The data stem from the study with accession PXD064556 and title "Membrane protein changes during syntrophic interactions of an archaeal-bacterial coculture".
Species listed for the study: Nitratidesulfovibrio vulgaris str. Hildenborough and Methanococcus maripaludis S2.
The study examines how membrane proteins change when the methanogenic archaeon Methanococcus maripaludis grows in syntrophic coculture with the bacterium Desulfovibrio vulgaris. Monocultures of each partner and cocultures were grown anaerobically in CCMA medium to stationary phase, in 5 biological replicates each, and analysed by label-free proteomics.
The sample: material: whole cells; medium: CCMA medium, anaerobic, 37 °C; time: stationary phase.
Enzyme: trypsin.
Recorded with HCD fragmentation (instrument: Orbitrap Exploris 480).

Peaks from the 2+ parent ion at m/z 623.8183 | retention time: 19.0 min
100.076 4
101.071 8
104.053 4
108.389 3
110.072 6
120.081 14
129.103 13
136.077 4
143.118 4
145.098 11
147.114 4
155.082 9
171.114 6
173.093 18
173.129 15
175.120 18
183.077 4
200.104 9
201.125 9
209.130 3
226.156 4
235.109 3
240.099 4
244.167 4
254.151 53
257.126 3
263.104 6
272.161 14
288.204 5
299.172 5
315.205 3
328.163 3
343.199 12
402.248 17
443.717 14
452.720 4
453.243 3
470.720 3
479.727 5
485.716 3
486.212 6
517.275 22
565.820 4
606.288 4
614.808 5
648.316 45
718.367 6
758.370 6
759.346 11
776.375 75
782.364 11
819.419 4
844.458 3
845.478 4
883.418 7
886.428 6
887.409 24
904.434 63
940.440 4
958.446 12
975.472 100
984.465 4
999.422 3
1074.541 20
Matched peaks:
175.120 → y(1)
288.204 → y(2)
402.248 → y(3)
517.275 → y(4)
648.316 → y(5)
776.375 → y(6)
904.434 → y(7)
452.720 → y(7)++
975.472 → y(8)
1074.541 → y(9)
173.093 → b(2)
272.161 → b(3)
343.199 → b(4)
758.370 → y(6)-H2O
759.346 → y(6)-NH3
886.428 → y(7)-H2O
887.409 → y(7)-NH3
443.717 → y(7)-H2O++
958.446 → y(8)-NH3
479.727 → y(8)-NH3++
155.082 → b(2)-H2O
254.151 → b(3)-H2O
453.243 → b(5)-H2O
145.098 → a(2)
244.167 → a(3)
315.205 → a(4)
614.808 → parent-H2O++
143.118 → internal VA-CO
171.114 → internal VA
173.129 → internal TV-CO
200.104 → internal AQ
201.125 → internal TV
257.126 → internal QQ
299.172 → internal VAQ
328.163 → internal AQQ
101.071 → immonium Q
104.053 → immonium M
Possible identities: {"ATVAQQMDNIR": "very strong"}
PTMs: none | Formula: C50H87N17O18S | Precursor mass error: +6.8 ppm | Cleavages seen: 9 of 10 | Neutral mass: 1245.622 Da